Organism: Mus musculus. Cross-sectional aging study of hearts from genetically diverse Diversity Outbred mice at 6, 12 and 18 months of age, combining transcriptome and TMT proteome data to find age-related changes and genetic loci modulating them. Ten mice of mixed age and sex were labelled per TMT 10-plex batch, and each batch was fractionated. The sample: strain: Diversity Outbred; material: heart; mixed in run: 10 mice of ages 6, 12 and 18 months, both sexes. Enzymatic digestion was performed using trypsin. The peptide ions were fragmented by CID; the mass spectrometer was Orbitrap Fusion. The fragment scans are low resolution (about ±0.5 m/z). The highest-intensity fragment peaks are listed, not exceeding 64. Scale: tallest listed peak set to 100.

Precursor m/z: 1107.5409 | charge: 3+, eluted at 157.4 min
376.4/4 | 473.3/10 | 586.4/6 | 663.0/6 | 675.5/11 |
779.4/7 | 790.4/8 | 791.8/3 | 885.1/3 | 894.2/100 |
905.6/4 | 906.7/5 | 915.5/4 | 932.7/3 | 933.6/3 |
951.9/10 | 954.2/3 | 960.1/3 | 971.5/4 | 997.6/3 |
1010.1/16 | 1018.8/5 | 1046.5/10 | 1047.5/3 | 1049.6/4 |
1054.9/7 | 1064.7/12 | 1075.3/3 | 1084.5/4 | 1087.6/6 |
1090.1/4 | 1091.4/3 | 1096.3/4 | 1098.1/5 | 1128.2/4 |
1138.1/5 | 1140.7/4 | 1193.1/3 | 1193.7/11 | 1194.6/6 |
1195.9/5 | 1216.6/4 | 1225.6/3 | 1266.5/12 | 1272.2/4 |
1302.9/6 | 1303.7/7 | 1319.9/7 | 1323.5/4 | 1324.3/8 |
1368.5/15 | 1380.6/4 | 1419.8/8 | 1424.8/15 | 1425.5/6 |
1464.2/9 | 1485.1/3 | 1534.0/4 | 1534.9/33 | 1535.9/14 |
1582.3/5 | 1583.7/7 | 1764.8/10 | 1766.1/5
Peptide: not identified